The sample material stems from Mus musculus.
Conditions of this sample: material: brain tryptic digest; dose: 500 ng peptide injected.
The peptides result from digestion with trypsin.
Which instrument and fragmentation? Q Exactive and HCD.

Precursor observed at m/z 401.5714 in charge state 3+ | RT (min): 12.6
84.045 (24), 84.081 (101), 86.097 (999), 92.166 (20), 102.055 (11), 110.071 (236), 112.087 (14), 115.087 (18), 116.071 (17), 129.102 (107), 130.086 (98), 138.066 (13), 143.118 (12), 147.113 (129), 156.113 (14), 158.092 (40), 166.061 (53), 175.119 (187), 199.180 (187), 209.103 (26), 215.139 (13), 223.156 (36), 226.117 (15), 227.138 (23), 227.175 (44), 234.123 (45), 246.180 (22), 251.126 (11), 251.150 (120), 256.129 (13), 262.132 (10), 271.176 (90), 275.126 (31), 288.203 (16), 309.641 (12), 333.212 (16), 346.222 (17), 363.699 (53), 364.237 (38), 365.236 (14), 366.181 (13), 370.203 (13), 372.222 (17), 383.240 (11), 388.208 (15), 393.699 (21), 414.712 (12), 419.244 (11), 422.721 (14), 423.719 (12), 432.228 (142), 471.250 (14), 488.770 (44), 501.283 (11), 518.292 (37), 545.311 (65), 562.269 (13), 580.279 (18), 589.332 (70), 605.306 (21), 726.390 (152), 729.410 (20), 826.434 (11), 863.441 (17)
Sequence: ILLHHAANSVK
Confidence in the match: 99%
Close rivals: none close
Elemental formula: C54H91N17O14
Calculated monoisotopic mass: 1201.6931 Da
Mass error: -0.6 ppm
Share of listed intensity explained: 75%
Backbone bonds with an ion: 9 of 10
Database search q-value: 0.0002
From protein: Succinate-semialdehyde dehydrogenase, mitochondrial (Aldh5a1, Q8BWF0)
Location: 279-289
Taxon: Mus musculus
Residues whose order the peaks leave open: A7-N8
Interpreted peaks: 147.11 (y(1)), 246.18 (y(2)), 333.21 (y(3)), 518.29 (y(5)), 589.33 (y(6)), 726.39 (y(7)), 363.70 (y(7)++), 863.44 (y(8)), 432.23 (y(8)++), 488.77 (y(9)++), 545.31 (y(10)++), 227.18 (b(2)), 129.10 (y(1)-H2O), 130.09 (y(1)-NH3), 423.72 (y(8)-NH3++), 199.18 (a(2)), 209.10 (int. HA), 223.16 (int. LH-CO), 251.15 (int. LH), 275.13 (int. HH), 364.24 (int. LLH), 388.21 (int. LHH), 84.08 (imm K-NH3), 86.10 (imm L/I), 110.07 (imm H)